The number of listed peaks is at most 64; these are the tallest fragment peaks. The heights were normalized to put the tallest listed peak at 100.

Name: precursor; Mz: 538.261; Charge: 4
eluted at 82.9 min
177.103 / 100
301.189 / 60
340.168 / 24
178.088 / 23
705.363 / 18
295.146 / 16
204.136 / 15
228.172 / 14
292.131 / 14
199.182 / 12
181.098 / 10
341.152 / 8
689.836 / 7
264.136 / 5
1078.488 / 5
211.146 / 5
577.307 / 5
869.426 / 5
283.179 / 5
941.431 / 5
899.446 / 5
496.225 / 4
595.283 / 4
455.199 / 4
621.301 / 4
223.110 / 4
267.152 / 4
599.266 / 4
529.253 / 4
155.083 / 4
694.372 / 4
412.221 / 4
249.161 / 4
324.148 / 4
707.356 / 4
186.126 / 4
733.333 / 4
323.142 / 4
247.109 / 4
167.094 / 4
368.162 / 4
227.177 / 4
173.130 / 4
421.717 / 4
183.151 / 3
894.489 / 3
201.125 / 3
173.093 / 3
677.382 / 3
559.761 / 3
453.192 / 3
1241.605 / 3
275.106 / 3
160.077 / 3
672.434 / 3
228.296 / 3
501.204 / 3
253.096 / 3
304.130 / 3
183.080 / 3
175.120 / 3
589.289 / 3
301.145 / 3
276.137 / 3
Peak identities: 155.083 int. PG | 177.103 a1 | 186.126 y2-H2O | 204.136 y2 | 253.096 int. HD | 264.136 int. YQ-CO | 276.137 int. GAF | 283.179 y3-H2O | 292.131 int. YQ | 301.189 y3 | 340.168 a2 | 368.162 b2 | 412.221 y4-H2O | 421.717 y8 2+ | 455.199 int. YQY | 496.225 b3 | 577.307 y5 | 621.301 y12 2+ | 689.836 y13 2+ | 705.363 y7 | 899.446 y9 | 1241.605 y12
Proposed peptide: [Carbamidomethyl]-FYQYIHDQVGHGAFEPGK (prob. 70%)
Observed mass: 2149.015 Da

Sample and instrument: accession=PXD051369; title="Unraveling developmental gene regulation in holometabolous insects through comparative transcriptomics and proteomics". Organism: Bombyx mori. Sample details: material: whole animal; time: egg, freshly laid (white); stage: egg. The enzyme used for digestion was trypsin. The mass spectrometer used was Orbitrap Exploris 480, with HCD as the fragmentation method.